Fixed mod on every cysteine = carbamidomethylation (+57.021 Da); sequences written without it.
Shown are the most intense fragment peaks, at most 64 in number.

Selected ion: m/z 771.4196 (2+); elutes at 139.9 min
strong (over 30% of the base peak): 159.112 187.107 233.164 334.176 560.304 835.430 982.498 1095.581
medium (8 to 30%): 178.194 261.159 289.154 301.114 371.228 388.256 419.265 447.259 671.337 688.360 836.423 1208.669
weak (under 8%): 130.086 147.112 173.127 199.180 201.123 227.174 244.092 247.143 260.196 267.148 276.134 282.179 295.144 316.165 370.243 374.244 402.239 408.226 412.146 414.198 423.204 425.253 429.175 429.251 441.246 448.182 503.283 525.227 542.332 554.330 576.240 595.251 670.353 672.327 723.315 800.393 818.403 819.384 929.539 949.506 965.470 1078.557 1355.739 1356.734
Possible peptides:
1. SVFIIFFQGDQLK (confident)
Molecular formula: C75H112N16O19; Calculated monoisotopic mass: 1540.8290 Da; Explained intensity: 87%; Cleavages seen: 11 of 12; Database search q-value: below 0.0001; Taxon: Homo sapiens; Neutral mass: 1540.825 Da; Order taken from the database: S1-V2
Peak labels:
147.112 y1 +K
260.196 y2 +L
388.256 y3 +Q
503.283 y4 +D
560.304 y5 +G
688.360 y6 +Q
835.430 y7 +F
982.498 y8 +F
1095.581 y9 +I
1208.669 y10 +I
1355.739 y11 +F
187.107 b2 +SV
334.176 b3 +F
447.259 b4 +I
130.086 y1-NH3
370.243 y3-H2O
371.228 y3-NH3
670.353 y6-H2O
671.337 y6-NH3
818.403 y7-NH3
965.470 y8-NH3
1078.557 y9-NH3
316.165 b3-H2O
429.251 b4-H2O
542.332 b5-H2O
159.112 a2
419.265 a4
199.180 II-CO internal
227.174 II internal
233.164 FI-CO internal
244.092 DQ internal
247.143 VF internal
261.159 FI internal
267.148 FF-CO internal
276.134 FQ internal
295.144 FF internal
301.114 QGD internal
374.244 FII internal
408.226 IFF internal
414.198 GDQL internal
423.204 FFQ internal
429.175 QGDQ internal
448.182 FQGD internal
1356.734 y11 isotope

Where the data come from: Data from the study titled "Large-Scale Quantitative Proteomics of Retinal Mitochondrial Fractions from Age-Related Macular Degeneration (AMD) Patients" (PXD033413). Organism of origin: Homo sapiens. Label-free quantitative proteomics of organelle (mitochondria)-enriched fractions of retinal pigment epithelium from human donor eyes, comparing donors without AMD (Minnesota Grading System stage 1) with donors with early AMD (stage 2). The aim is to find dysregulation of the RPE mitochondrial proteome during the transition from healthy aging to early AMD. Sample details: material: retinal pigment epithelium, organelle-enriched fraction; clinical group: early AMD (Minnesota Grading System stage 2). Enzyme used for proteolysis: trypsin. Instrument used: Orbitrap Fusion Lumos.